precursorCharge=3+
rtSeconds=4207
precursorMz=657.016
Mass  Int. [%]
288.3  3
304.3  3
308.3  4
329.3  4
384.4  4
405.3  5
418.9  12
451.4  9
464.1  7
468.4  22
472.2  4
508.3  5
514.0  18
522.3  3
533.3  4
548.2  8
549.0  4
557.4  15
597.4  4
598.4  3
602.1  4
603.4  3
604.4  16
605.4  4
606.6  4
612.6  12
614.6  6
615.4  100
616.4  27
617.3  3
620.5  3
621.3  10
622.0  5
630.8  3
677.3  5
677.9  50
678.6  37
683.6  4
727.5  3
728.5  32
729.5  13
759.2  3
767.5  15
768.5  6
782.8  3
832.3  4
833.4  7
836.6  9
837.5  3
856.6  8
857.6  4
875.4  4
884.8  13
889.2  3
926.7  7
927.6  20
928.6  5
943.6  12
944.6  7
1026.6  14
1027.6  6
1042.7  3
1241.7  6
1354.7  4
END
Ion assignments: 304.3 y2+; 405.3 y3+; 615.4 y5+; 308.3 y5++; 728.5 y6+; 856.6 y7+; 943.6 y8+; 1042.7 y9+; 602.1 y10++; 683.6 y11++; 533.3 b2+; 604.4 b3+; 767.5 b4+; 927.6 b5+; 1026.6 b6+; 514.0 b6++; 557.4 b7++; 1241.7 b8+; 621.3 b8++; 1354.7 b9+; 677.9 b9++; 597.4 y5-H2O+; 612.6 b8-H2O++; 889.2 b13-H2O++; 605.4 b3+ M+1; 616.4 y5+ M+1; 729.5 y6+ M+1; 768.5 b4+ M+1; 857.6 y7+ M+1; 928.6 b5+ M+1; 944.6 y8+ M+1; 1027.6 b6+ M+1
Candidates, best first:
1. [iTRAQ8plex]-DLAYC[Carbamidomethyl]VSQLPLTER 0.99
Mods: an iTRAQ 8-plex tag on the N-terminus and carbamidomethylation on C5
Calculated mass: 1968.0293 Da
Source protein: Condensin complex subunit 1 (Ncapd2, A6ILS7)
Residues: 1214-1227
Order not shown by the fragments: D1-L2, P10-L11, E13-R14

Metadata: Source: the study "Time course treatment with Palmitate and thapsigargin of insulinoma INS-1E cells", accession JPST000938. Sample: Rattus rattus. Recorded for this sample: material: INS-1E insulinoma cells; strain: INS-1E. Proteolytic enzyme: trypsin. The spectra come from LTQ Orbitrap Velos, and fragmentation was by CID. Low-resolution MS/MS; allow 0.5 m/z on fragment masses.